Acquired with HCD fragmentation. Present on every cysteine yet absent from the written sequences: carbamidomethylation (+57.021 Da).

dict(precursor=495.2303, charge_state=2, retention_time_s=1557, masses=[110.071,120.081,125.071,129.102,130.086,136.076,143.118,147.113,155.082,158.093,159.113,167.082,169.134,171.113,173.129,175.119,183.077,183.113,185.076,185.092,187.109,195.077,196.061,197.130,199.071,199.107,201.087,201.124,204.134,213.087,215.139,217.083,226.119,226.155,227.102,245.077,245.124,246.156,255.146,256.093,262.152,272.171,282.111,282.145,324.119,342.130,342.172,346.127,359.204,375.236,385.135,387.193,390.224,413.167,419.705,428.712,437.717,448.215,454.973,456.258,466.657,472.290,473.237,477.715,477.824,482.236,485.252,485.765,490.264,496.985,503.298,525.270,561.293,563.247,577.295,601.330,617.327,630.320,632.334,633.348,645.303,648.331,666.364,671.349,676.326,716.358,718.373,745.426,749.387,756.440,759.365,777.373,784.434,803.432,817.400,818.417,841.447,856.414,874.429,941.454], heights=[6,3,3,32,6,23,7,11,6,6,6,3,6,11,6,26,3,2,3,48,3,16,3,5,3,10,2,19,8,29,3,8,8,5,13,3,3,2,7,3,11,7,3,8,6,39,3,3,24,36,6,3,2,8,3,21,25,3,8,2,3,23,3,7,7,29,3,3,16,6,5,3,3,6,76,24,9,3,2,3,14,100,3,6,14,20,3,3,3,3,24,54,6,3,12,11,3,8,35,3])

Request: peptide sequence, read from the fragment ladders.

Neutral precursor mass: 988.446 Da, from m/z 495.2303 at charge 2+.

The y ions, taken from the C-terminus, build up from water plus a proton (19.018):
y1 175.119: +156.101 = R
y2 262.152: +87.033 = S
y3 375.236: +113.084 = L/I
y4 490.264: +115.028 = D
y5 577.295: +87.031 = S
y6 648.331: +71.036 = A
y7 777.373: +129.042 = E
y8 874.429: +97.056 = P
Whole peptide (MH+) minus the last y ion: 115.02 = D

Take a proton (1.007) as the start and read the b series from the N-terminus:
b2 213.087: +212.080 = a gap, perhaps D + P
b3 342.130: +129.043 = E
b4 413.167: +71.037 = A

DPEASDLSR matches; calculated mass 988.446 Da. Note that the steps do not separate L from I.

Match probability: 99%
Fragment ions: y1-NH3 = 158.093 | int LS-CO = 173.129 | y1 = 175.119 | int EA-H2O = 183.077 | int LS-H2O = 183.113 | a2 = 185.092 | b2-H2O = 195.077 | int PE-CO = 199.107 | int EA = 201.087 | int LS = 201.124 | b2 = 213.087 | int PE = 227.102 | y2-NH3 = 245.124 | y2 = 262.152 | b3-H2O = 324.119 | b3 = 342.130 | y3 = 375.236 | b4 = 413.167 | y8-H2O++ = 428.712 | y8++ = 437.717 | y4-NH3 = 473.237 | y4 = 490.264 | y5 = 577.295 | y6-H2O = 630.320 | y6 = 648.331 | y7-H2O = 759.365 | y7 = 777.373 | y8-H2O = 856.414 | y8 = 874.429